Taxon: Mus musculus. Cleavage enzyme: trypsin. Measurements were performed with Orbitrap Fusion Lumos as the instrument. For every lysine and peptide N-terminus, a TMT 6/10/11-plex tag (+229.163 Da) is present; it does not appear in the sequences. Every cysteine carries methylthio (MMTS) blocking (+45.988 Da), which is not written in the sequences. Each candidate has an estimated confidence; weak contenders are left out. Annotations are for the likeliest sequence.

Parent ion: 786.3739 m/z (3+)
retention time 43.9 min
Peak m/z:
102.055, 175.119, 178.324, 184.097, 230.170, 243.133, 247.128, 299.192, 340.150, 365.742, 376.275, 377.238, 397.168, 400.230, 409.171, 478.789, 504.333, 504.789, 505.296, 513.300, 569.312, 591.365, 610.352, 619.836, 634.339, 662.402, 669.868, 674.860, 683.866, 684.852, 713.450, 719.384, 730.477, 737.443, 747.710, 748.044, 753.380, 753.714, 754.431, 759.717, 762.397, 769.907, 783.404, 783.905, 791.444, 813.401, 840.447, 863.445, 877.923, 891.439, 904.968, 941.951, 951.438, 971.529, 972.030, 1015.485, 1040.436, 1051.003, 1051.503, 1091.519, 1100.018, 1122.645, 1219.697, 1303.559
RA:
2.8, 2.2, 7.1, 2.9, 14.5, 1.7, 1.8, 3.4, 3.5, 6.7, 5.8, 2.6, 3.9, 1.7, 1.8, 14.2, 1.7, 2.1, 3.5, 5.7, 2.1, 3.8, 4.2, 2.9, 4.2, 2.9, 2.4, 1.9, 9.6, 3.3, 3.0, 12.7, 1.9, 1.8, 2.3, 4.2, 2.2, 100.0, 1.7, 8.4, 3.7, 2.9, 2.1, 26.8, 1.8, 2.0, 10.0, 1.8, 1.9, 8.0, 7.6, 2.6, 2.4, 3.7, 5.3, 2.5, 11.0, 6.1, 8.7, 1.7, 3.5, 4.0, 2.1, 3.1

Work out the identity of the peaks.
376.275: y1 +K
730.477: y4 +PTR
365.742: y4^2
478.789: y6^2 +PE
377.238: b1 +F
505.296: b2 +Q
634.339: b3 +E
762.397: b4 +Q
891.439: b5 +E
1040.436: b6 +C
713.450: y4-NH3
513.300: y7-H3PO4^2
1122.645: y8-H3PO4
1219.697: y9-H3PO4
610.352: y9-H3PO4^2
684.852: y10-H3PO4^2
813.401: y12-H3PO4^2
877.923: y13-H3PO4^2
941.951: y14-H3PO4^2
1303.559: b9-H3PO4
863.445: a5
753.714: prec-H3PO4^3
102.055: imm(E)
230.170: cleaved tag

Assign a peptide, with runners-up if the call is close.
FQEQECPPS[+79.9663]PEPTRK - 99%

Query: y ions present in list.
y1, y4 and y6.

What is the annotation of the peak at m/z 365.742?
The ion observed at m/z 365.742 is y4^2. It represents the last 4 residues (PTRK), charge 2+.